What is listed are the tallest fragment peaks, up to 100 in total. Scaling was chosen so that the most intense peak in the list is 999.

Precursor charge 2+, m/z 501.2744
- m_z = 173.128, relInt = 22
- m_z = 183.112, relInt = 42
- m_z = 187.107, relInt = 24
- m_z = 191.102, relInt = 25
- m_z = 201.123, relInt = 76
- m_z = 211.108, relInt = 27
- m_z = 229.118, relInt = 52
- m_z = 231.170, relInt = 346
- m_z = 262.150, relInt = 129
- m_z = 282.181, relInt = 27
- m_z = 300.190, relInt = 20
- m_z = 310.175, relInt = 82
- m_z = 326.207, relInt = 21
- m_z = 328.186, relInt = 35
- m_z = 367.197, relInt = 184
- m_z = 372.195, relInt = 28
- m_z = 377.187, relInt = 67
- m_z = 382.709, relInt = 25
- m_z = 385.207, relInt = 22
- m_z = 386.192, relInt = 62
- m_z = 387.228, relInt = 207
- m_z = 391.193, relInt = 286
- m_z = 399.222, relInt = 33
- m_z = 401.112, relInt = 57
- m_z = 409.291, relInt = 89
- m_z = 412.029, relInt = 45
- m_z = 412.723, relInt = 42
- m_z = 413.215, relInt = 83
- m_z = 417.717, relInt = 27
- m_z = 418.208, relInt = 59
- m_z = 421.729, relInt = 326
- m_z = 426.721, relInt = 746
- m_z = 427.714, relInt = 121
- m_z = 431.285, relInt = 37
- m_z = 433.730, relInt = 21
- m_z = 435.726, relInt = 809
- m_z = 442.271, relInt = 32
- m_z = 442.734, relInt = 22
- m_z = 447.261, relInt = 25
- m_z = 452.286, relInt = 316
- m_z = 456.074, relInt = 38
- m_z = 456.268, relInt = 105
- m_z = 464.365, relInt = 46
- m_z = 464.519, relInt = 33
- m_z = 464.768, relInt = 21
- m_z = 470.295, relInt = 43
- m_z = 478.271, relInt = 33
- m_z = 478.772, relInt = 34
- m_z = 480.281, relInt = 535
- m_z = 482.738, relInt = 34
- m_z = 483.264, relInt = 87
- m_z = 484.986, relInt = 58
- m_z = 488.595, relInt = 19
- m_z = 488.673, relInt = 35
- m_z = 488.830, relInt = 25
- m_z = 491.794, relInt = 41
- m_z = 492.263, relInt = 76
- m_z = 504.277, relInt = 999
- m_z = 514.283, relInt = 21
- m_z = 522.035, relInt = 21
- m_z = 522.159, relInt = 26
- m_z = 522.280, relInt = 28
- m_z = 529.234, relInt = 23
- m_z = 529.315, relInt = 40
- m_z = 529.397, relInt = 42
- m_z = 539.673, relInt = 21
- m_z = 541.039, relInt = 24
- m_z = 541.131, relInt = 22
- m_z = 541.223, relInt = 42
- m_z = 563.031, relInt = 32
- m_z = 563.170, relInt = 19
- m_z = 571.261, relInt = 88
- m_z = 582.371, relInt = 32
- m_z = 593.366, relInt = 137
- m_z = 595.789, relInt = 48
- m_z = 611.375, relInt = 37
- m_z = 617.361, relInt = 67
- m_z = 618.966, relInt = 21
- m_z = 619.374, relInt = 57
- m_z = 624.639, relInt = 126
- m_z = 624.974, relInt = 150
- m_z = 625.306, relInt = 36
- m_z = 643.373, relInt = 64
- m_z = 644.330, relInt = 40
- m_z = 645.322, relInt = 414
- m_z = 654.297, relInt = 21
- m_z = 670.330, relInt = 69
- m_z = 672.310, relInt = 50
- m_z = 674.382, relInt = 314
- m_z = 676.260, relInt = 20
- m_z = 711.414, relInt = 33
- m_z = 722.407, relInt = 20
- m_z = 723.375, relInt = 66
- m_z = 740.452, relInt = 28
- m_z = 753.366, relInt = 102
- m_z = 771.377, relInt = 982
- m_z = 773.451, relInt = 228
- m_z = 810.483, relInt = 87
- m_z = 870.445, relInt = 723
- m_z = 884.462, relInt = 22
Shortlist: {"FSHAQTVVL": "favoured, 80%"}
Measured neutral mass: 1000.534 Da
Peak labels: b7+ 771.377 | b8++ 435.726 | b8-H2O++ 426.721 | b8+ 870.445 | y2+ 231.170 | b7-H2O+ 753.366 | b5+ 571.261 | prec-H2O++ 492.263 | b7-H2O++ 377.187 | b7++ 386.192 | b6+ 672.310 | y4+ 431.285 | internal-TVV-H2O 282.181 | b6-H2O+ 654.297 | internal-TVV 300.190
Probably mixed in: EVVGIIESR/2 at m/z 501.28, with b2+ 229.118 | y2+ 262.150 | b3+ 328.186 | b4+ 385.207 | y3+ 391.193 | y4+ 504.277 | b6+ 611.375 | y5+ 617.361 | y6+ 674.382 | y7+ 773.451

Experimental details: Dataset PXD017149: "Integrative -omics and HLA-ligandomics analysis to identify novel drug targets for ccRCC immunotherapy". Derived from Homo sapiens. The sample: material: tumor tissue; clinical group: clear cell renal cell carcinoma; extract: HLA class I peptides (W6/32 immunoprecipitation). These peptides were analyzed without prior protease digestion. Fragmentation: CID; instrument: LTQ Orbitrap.